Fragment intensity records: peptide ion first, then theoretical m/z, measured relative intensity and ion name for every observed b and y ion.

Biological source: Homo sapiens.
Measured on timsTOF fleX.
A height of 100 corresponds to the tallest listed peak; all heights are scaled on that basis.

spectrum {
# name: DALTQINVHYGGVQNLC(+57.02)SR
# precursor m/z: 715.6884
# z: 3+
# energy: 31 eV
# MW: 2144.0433
#Peak m/z	Relative	Ion
752.360	11	y(13) 2+
777.367	27	y(6)
805.900	32	b(15) 2+
808.902	47	y(14) 2+
872.931	49	y(15) 2+
923.455	100	y(16) 2+
933.457	34	y(8)
979.997	78	y(17) 2+
990.479	57	y(9)
1153.542	49	y(10)
1212.601	9	b(11)
}

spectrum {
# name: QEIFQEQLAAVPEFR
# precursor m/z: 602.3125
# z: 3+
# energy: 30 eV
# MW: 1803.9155
#Peak m/z	Relative	Ion
902.509	17	y(8)
903.421	100	b(7)
1016.505	36	b(8)
1159.611	75	y(10)
}

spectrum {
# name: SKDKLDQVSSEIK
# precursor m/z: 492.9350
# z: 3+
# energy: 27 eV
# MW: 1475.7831
#Peak m/z	Relative	Ion
790.430	25	y(7)
815.426	25	b(7)
905.457	98	y(8)
914.494	100	b(8)
1001.526	25	b(9)
1018.542	35	y(9)
}

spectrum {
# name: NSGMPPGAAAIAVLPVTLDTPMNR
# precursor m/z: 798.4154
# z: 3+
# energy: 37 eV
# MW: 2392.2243
#Peak m/z	Relative	Ion
584.250	44	b(6)
618.303	28	y(5)
712.308	55	b(8)
841.469	42	y(16) 2+
947.461	28	y(8)
967.467	61	b(11)
1002.551	100	y(20) 2+
1038.504	30	b(12)
1046.530	50	y(9)
1137.572	95	b(13)
1143.583	26	y(10)
}

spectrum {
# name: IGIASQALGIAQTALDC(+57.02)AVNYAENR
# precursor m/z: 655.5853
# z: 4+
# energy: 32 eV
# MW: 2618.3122
#Peak m/z	Relative	Ion
698.320	48	y(12) 2+
766.348	58	y(6)
812.873	54	y(14) 2+
848.391	15	y(15) 2+
865.416	100	y(7)
924.551	64	b(10)
936.453	56	y(8)
995.588	56	b(11)
1096.484	39	y(9)
1123.647	17	b(12)
}

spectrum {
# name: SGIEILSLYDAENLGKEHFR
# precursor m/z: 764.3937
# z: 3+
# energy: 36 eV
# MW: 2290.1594
#Peak m/z	Relative	Ion
773.405	63	y(6)
896.455	44	y(15) 2+
952.997	82	y(16) 2+
1017.518	100	y(17) 2+
1102.571	76	y(19) 2+
1405.685	55	b(13)
}

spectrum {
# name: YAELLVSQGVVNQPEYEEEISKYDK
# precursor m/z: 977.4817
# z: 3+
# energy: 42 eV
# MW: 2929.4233
#Peak m/z	Relative	Ion
765.354	74	y(12) 2+
829.383	100	y(13) 2+
886.405	81	y(14) 2+
904.477	94	b(8)
935.939	60	y(15) 2+
961.499	20	b(9)
1013.984	79	y(17) 2+
1060.567	53	b(10)
1078.013	36	y(18) 2+
1121.529	76	y(19) 2+
1253.621	19	b(22) 2+
}